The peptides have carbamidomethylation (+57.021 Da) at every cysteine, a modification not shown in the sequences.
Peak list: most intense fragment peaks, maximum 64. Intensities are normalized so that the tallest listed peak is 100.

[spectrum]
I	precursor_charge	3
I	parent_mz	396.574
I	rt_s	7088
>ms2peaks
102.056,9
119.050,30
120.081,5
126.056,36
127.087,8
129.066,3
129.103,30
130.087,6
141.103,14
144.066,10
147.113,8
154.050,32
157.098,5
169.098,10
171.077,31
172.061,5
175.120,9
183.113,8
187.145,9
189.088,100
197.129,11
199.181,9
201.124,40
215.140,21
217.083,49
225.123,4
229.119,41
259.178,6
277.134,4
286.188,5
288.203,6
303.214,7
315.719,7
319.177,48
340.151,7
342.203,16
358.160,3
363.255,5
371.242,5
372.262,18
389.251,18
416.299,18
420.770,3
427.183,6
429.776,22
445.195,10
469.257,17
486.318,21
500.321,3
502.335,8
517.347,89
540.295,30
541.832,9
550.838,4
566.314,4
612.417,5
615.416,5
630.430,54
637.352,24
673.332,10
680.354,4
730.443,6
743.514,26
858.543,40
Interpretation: SEIDLLTIRK
ID confidence: 99%
Modified residues: none
Molecular formula: C52H94N14O17
Calculated monoisotopic mass: 1186.6921 Da
Intensity explained: 64%
Backbone bonds with an ion: 9 of 9
Stretches of unproven order: none
Assignments:
ion	m/z
imm(E)	102.056
y1-H2O	129.103
y1-NH3	130.087
y1	147.113
int(LT-CO)	187.145
a2	189.088
int(LT-H2O)	197.129
int(ID-CO)	201.124
int(LT)	215.140
b2	217.083
int(ID)	229.119
y4^2+	259.178
y2-NH3	286.188
y2	303.214
y5^2+	315.719
int(EID-H2O)	340.151
int(IDL)	342.203
int(EID)	358.160
y6-H2O^2+	363.255
int(TIR)	371.242
y6^2+	372.262
y3	416.299
y7-H2O^2+	420.770
b4-H2O	427.183
y7^2+	429.776
b4	445.195
y8^2+	486.318
y4-NH3	500.321
y4	517.347
y9-H2O^2+	541.832
y9^2+	550.838
y5-H2O	612.417
y5	630.430
y6	743.514
y7	858.543

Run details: Sample origin: Homo sapiens. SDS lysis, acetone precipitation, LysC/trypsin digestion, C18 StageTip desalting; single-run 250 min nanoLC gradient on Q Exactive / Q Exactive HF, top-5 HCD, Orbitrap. Proteins were subjected to digestion with trypsin. Note that fragmentation was by HCD.